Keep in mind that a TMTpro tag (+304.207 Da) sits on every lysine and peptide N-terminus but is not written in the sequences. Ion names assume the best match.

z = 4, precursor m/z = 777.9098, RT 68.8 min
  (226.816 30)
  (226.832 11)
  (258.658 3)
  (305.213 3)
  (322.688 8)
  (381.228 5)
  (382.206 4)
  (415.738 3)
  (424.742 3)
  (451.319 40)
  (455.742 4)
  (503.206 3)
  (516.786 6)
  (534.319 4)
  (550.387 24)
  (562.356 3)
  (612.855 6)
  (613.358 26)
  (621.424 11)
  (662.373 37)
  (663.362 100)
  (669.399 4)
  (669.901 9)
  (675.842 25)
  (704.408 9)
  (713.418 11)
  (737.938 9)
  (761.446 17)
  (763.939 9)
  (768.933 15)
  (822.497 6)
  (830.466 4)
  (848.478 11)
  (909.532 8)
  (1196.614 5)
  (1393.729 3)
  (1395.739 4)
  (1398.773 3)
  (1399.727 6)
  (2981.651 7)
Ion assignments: 451.319 = y(1), 550.387 = y(2), 621.424 = y(3), 822.497 = y(5), 909.532 = y(6), 534.319 = b(3), 662.373 = b(4), 761.446 = b(5), 848.478 = b(6), 830.466 = b(6)-H2O, 305.213 = cleaved tag
Likeliest peptide: AGTQVSTTGNEIFSSSQSLSNSAVK - 90%
Mods: only the fixed ones
Chemical formula: C119[13C]14H220N32[15N]4O48
Error: -4.2 ppm
Explained intensity: 33%
Bond coverage: 9 of 24
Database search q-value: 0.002
From protein: Chemotaxis protein (B9G79_03390, A0A1Z3N5B9)
Protein's organism: Bdellovibrio bacteriovorus
Observed mass: 3107.610 Da
Residues whose order the peaks leave open: A1-T3, T7-L19, N21-S22

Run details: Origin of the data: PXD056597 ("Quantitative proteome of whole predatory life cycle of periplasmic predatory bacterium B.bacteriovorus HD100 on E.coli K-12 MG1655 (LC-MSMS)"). Source organism: Bdellovibrio bacteriovorus HD100. Experimental condition: strain: HD100 and K-12 MG1655; material: cell pellet; genotype: wild type; medium: Ca/HEPES buffer. The proteins underwent trypsin digestion. The instrument used was Orbitrap Fusion Lumos.